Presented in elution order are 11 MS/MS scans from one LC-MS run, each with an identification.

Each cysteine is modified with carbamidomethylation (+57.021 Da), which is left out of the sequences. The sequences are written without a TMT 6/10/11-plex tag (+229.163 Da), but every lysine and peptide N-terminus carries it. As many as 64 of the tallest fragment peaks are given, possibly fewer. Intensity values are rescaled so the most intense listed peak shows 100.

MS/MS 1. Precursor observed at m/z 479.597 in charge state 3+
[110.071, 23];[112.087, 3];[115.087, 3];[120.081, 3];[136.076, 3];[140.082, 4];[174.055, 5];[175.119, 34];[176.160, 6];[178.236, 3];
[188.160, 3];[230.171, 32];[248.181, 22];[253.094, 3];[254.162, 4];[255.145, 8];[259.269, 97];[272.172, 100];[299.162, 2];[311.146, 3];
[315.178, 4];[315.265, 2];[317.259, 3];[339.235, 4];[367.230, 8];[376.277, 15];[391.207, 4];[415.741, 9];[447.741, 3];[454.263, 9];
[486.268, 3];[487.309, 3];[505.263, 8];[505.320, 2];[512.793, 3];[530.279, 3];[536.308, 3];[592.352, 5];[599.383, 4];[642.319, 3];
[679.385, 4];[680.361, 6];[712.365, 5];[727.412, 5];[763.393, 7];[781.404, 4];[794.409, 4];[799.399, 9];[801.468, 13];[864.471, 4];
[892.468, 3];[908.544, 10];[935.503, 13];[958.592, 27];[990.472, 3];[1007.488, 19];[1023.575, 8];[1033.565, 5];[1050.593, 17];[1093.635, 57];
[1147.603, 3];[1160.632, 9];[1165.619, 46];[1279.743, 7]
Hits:
* HSPETLRDPR, probability 0.99
PTMs: only the fixed ones
Bonds covered: 7 of 9
Source protein: Catalase X (katX, P94377)
Taxon: Bacillus subtilis
Order not fixed by the main ion series: P3-E4, L6-R7
Annotated peaks: imm(H) = 110.071, imm(R-17) = 112.087, y(1) = 175.119, tag ion = 230.171, y(2)-18 = 254.162, y(2)-17 = 255.145, y(2) = 272.172, a(1) = 339.235, b(1) = 367.230, b(5)^2+ = 391.207, b(2) = 454.263, internal TLRD = 486.268, b(4) = 680.361, internal PETLRD = 712.365, b(5)-18 = 763.393, b(5) = 781.404, b(7)-17 = 1033.565, b(7) = 1050.593, b(8)-18 = 1147.603, b(8) = 1165.619

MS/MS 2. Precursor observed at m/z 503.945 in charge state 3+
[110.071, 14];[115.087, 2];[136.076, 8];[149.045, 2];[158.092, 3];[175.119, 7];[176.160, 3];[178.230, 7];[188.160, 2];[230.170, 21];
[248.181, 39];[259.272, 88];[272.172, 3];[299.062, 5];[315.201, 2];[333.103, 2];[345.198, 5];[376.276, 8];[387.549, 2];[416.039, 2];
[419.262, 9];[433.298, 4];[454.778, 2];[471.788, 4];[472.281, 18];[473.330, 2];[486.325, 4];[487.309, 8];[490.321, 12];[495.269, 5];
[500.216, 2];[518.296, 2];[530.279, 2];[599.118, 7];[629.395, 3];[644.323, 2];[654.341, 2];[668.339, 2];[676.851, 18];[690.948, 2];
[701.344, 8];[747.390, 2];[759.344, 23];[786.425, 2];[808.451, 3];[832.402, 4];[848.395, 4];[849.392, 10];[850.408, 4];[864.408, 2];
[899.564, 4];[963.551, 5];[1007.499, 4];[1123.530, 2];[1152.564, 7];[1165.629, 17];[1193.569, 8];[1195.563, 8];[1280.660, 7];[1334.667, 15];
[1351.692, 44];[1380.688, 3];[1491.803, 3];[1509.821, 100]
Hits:
* DGQGGGYRGGK, probability 0.90
PTMs: only the fixed ones
Bonds covered: 8 of 10
Source protein: DEAD-box ATP-dependent RNA helicase CshA (cshA, P96614)
Taxon: Bacillus subtilis
Order not fixed by the main ion series: G2-Q3
Annotated peaks: imm(Y) = 136.076, tag ion = 230.170, y(4)-17^2+ = 315.201, b(1) = 345.198, y(1) = 376.276, y(2) = 433.298, y(3) = 490.321, b(3) = 530.279, y(4)-17 = 629.395, b(5) = 644.323, b(6) = 701.344, b(7) = 864.408, y(10) = 1165.629, parent = 1509.821

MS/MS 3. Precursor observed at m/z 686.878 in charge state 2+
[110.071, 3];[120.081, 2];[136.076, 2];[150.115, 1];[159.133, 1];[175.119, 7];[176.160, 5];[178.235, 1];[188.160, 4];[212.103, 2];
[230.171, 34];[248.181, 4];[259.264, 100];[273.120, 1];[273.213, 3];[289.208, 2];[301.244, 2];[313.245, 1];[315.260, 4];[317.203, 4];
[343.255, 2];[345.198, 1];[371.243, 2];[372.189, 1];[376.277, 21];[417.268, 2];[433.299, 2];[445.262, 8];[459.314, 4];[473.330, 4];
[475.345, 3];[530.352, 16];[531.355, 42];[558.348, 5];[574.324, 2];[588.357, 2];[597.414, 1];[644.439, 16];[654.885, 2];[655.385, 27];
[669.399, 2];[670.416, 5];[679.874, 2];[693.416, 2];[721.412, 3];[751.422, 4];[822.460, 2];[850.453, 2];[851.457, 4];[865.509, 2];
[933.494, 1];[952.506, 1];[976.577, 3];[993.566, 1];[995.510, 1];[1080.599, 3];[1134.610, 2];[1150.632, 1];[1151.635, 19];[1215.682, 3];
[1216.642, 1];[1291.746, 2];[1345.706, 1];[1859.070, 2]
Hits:
* SQIYEM(+15.99)K, probability 0.99
PTMs: oxidation on M6
Bonds covered: 6 of 6
Source protein: Beta-galactosidase GanA (ganA, O07012)
Taxon: Bacillus subtilis
Order not fixed by the main ion series: none
Annotated peaks: imm(Y) = 136.076, tag ion = 230.171, a(1) = 289.208, b(1) = 317.203, y(1) = 376.277, a(2) = 417.268, b(2) = 445.262, y(2)-64 = 459.314, a(3) = 530.352, b(3) = 558.348, y(3)-64 = 588.357, parent-64^2+ = 654.885, a(4) = 693.416, b(4) = 721.412, y(4)-64 = 751.422, a(5) = 822.460, b(5) = 850.453, b(6)-64 = 933.494

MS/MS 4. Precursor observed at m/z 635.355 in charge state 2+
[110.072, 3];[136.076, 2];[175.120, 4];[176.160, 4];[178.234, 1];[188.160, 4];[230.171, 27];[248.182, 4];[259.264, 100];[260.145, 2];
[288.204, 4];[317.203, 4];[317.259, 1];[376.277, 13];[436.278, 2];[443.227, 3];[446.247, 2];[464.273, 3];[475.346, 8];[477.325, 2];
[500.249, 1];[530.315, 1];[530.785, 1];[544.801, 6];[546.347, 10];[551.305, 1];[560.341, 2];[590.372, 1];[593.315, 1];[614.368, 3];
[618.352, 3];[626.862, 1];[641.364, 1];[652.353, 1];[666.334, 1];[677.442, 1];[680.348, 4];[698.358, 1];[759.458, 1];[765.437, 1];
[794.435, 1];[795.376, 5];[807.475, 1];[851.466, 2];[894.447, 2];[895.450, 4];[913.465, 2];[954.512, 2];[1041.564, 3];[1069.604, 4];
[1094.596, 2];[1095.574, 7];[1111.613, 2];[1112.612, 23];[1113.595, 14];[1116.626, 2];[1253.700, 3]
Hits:
* SEYGLDK, probability 0.90
PTMs: only the fixed ones
Bonds covered: 4 of 6
Source protein: Histidinol-phosphate aminotransferase (hisC, P17731)
Taxon: Bacillus subtilis
Order not fixed by the main ion series: Y3-G4, L5-D6
Annotated peaks: imm(Y) = 136.076, tag ion = 230.171, b(1) = 317.203, y(1) = 376.277, b(2) = 446.247, b(4) = 666.334, b(6) = 894.447

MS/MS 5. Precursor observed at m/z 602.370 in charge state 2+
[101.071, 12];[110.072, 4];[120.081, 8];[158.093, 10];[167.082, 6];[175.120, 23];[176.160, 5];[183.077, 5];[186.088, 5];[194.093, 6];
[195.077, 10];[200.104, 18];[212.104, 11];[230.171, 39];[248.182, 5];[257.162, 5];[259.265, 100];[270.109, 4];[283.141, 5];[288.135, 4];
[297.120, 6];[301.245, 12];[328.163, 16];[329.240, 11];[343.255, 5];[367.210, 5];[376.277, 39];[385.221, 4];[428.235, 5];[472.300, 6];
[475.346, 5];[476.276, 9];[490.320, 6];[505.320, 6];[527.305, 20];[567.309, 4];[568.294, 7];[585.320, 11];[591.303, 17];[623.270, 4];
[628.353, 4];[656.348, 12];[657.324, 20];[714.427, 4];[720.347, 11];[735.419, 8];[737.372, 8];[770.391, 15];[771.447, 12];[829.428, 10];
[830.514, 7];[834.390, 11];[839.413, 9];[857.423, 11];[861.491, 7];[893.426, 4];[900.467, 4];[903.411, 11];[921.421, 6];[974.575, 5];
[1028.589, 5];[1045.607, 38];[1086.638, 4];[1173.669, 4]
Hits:
* LEELGGK, probability 0.90
PTMs: only the fixed ones
Bonds covered: 5 of 6
Source protein: Sulfite reductase [NADPH] flavoprotein alpha-component (cysJ, O32214)
Taxon: Bacillus subtilis
Order not fixed by the main ion series: E3-L4
Annotated peaks: tag ion = 230.171, b(1) = 343.255, y(1) = 376.277, b(2) = 472.300, y(3) = 490.320, b(4) = 714.427, b(5) = 771.447, y(6) = 861.491

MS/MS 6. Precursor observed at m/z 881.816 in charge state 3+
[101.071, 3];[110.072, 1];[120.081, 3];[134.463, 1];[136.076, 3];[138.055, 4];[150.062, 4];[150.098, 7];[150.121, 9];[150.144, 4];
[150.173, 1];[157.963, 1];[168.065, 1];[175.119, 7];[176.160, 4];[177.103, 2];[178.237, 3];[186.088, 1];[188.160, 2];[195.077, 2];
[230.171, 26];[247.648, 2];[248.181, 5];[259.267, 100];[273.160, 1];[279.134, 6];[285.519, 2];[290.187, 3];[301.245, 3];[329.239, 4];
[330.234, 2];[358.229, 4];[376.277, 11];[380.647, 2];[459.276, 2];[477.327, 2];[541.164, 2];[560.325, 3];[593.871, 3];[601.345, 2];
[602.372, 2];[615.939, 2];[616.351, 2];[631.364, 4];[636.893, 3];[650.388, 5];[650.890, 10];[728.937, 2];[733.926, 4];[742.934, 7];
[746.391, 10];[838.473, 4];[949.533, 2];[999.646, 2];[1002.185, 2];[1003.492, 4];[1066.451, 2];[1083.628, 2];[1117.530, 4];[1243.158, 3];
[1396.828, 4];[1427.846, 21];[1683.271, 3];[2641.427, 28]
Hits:
* QTTADQENVPSGKEEIIAVR, probability 0.99
PTMs: only the fixed ones
Bonds covered: 10 of 19
Source protein: Uncharacterized protein YwsA (ywsA, P96728)
Taxon: Bacillus subtilis
Order not fixed by the main ion series: Q6-E7, P10-G12, K13-V19
Annotated peaks: imm(Q) = 101.071, y(1) = 175.119, tag ion = 230.171, a(1) = 330.234, b(1) = 358.229, b(2) = 459.276, b(3) = 560.325, y(8)^2+ = 593.871, b(4) = 631.364, b(5) = 746.391, y(15)^2+ = 949.533, b(7) = 1003.492, b(8) = 1117.530, y(11) = 1427.846

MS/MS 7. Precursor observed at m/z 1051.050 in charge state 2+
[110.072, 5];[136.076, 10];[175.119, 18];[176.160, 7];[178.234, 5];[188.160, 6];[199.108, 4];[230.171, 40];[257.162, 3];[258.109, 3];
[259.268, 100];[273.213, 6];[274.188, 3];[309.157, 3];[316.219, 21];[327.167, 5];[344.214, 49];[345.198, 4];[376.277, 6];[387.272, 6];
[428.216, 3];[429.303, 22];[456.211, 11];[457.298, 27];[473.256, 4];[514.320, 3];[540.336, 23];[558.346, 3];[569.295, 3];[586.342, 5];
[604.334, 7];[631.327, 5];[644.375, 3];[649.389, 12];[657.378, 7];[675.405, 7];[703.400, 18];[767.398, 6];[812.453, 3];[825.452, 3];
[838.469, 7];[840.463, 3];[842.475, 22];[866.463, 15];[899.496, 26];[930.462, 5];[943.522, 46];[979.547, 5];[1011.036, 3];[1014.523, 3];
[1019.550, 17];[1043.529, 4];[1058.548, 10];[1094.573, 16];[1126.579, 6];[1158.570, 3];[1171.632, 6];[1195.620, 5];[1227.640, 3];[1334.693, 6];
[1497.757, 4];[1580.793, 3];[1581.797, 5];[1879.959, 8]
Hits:
* NLM(+15.99)YYIDTPTQEIVR, probability 0.99
PTMs: oxidation on M3
Bonds covered: 12 of 14
Source protein: Putative sugar lactone lactonase YvrE (yvrE, O34940)
Taxon: Bacillus subtilis
Order not fixed by the main ion series: P9-T10, Q11-E12
Annotated peaks: imm(Y) = 136.076, y(1) = 175.119, internal TP = 199.108, tag ion = 230.171, y(2)-17 = 257.162, internal QE = 258.109, y(2) = 274.188, internal PTQ-18 = 309.157, a(1) = 316.219, internal PTQ = 327.167, b(1) = 344.214, y(3) = 387.272, internal TPTQ = 428.216, a(2) = 429.303, internal PTQE = 456.211, b(2) = 457.298, b(3)-64 = 540.336, internal PTQEI = 569.295, b(3) = 604.334, y(5) = 644.375, b(4)-64 = 703.400, b(4) = 767.398, y(7)-17 = 825.452, y(7) = 842.475, b(5)-64 = 866.463, b(5) = 930.462, y(8) = 943.522, b(6)-64 = 979.547, y(9) = 1058.548, b(7)-64 = 1094.573, b(7) = 1158.570, y(10) = 1171.632, b(8)-64 = 1195.620, y(11) = 1334.693, y(12) = 1497.757, y(13)-64 = 1580.793, y(13)-64 13C = 1581.797

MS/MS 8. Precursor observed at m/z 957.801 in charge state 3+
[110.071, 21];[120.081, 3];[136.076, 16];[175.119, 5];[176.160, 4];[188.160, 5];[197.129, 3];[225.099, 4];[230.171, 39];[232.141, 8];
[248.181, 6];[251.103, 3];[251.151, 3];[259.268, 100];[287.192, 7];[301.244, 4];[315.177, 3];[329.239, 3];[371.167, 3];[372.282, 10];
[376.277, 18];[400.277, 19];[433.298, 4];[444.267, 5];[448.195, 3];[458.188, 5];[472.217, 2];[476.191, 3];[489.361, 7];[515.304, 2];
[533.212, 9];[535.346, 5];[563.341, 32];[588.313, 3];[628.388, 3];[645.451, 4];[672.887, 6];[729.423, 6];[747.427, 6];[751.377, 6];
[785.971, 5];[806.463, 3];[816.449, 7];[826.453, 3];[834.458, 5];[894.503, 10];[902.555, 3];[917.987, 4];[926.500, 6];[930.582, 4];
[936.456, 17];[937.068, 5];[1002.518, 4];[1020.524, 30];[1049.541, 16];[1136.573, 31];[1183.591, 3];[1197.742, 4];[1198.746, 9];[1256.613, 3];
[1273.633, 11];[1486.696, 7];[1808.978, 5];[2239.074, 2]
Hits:
* GIYPSSANYSTDLHSLGQYVQEGR, probability 0.90
PTMs: only the fixed ones
Bonds covered: 13 of 23
Source protein: Glucose-6-phosphate isomerase (pgi, P80860)
Taxon: Bacillus subtilis
Order not fixed by the main ion series: P4-S5, A7-L13, G17-Q18, V20-E22
Annotated peaks: imm(H) = 110.071, imm(Y) = 136.076, y(1) = 175.119, internal HS = 225.099, tag ion = 230.171, y(2) = 232.141, internal YS = 251.103, internal LH = 251.151, b(1) = 287.192, a(2) = 372.282, b(2) = 400.277, y(4)-17 = 472.217, a(3) = 535.346, b(3) = 563.341, y(5) = 588.313, b(5)-18 = 729.423, b(5) = 747.427, y(6) = 751.377, a(6) = 806.463, b(6)-18 = 816.449, b(6) = 834.458, y(8) = 936.456, b(8)-17 = 1002.518, y(9) = 1049.541, y(10) = 1136.573, b(20)-17^2+ = 1183.591, y(11)-17 = 1256.613, y(11) = 1273.633

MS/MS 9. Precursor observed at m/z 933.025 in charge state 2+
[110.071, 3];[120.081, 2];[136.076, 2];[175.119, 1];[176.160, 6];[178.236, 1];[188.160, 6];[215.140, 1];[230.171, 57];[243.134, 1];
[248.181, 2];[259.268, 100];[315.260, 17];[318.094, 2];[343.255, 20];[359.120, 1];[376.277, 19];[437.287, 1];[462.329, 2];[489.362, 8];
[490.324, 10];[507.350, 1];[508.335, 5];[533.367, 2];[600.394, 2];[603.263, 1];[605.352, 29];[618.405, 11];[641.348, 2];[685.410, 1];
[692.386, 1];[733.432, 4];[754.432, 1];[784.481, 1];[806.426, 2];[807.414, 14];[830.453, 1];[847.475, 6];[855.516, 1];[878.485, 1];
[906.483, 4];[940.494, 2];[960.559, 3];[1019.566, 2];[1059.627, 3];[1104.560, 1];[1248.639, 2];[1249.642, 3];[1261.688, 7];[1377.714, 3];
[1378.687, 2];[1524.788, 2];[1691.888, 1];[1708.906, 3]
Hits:
* IFNSDVLNDELK, probability 0.99
PTMs: only the fixed ones
Bonds covered: 10 of 11
Source protein: Uncharacterized protein YybI (yybI, P37495)
Taxon: Bacillus subtilis
Order not fixed by the main ion series: S4-D5
Annotated peaks: imm(F) = 120.081, tag ion = 230.171, a(1) = 315.260, b(1) = 343.255, internal NDE = 359.120, y(1) = 376.277, a(2) = 462.329, y(2) = 489.362, b(2) = 490.324, y(3)-18 = 600.394, y(3) = 618.405, y(4) = 733.432, b(5) = 806.426, y(5)-17 = 830.453, y(5) = 847.475, y(6) = 960.559, y(7) = 1059.627, y(9) = 1261.688

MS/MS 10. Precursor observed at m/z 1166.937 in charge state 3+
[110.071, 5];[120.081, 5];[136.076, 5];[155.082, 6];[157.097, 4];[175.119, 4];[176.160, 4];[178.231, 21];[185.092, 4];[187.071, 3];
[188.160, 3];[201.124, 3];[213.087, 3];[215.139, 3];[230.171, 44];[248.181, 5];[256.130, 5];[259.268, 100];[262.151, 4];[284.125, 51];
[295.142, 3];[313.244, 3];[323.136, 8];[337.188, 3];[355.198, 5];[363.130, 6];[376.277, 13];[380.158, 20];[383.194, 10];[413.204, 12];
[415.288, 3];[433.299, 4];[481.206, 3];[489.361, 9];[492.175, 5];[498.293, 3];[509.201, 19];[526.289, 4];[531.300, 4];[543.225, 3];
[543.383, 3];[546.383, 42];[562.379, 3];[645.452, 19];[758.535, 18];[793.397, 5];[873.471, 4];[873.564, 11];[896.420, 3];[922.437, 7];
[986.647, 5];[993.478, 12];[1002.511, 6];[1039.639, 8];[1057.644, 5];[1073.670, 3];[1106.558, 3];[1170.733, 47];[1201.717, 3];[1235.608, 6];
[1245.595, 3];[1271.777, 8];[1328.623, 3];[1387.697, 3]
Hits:
* VSDFDEALEVANNTEYGLTGAVITNNRK, probability 0.90
PTMs: only the fixed ones
Bonds covered: 9 of 27
Source protein: 1-pyrroline-5-carboxylate dehydrogenase 2 (putC, P94391)
Taxon: Bacillus subtilis
Order not fixed by the main ion series: V1-D3, F4-D5, V10-T19, G20-A21, V22-R27
Annotated peaks: imm(F) = 120.081, imm(Y) = 136.076, tag ion = 230.171, y(1) = 376.277, b(3) = 531.300, b(5) = 793.397, b(6) = 922.437, b(7) = 993.478, y(7) = 1073.670, b(8) = 1106.558, y(9) = 1201.717, b(9) = 1235.608, b(11)-18 = 1387.697

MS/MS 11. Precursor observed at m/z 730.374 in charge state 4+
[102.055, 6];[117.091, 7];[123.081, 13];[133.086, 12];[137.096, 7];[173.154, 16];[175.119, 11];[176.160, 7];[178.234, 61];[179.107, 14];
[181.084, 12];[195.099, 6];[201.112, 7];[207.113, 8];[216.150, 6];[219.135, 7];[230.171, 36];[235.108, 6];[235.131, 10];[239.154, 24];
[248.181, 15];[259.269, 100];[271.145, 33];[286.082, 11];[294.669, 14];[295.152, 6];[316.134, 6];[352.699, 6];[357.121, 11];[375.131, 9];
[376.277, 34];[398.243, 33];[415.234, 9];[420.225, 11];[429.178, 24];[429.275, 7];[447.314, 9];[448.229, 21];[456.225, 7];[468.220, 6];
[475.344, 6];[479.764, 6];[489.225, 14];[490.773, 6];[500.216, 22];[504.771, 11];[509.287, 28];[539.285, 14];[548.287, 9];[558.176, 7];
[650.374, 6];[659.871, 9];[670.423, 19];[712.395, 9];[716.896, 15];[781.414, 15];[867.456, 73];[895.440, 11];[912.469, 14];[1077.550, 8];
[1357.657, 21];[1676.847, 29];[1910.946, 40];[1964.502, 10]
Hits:
* RSDGSYISFDENACVIIRDDK, probability 0.90
PTMs: only the fixed ones
Bonds covered: 9 of 20
Source protein: Large ribosomal subunit protein uL14 (rplN, P12875)
Taxon: Bacillus subtilis
Order not fixed by the main ion series: R1-D3, G4-Y6, A13-D20
Annotated peaks: imm(E) = 102.055, tag ion = 230.171, b(3)^2+ = 294.669, y(3)-17^2+ = 295.152, y(1) = 376.277, b(6)^2+ = 448.229, b(7)^2+ = 504.771, b(8)-18^2+ = 539.285, b(8)^2+ = 548.287, y(9)^2+ = 659.871, y(10)^2+ = 716.896, y(11)^2+ = 781.414, a(6) = 867.456, b(6) = 895.440, y(13)^2+ = 912.469, b(8)-18 = 1077.550, b(10) = 1357.657, y(12) = 1676.847, y(14) = 1910.946

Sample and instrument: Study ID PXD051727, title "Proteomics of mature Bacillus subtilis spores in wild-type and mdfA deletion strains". The biological material was derived from Bacillus subtilis PY79. For digestion, trypsin was used. MS/MS acquired on Orbitrap Fusion.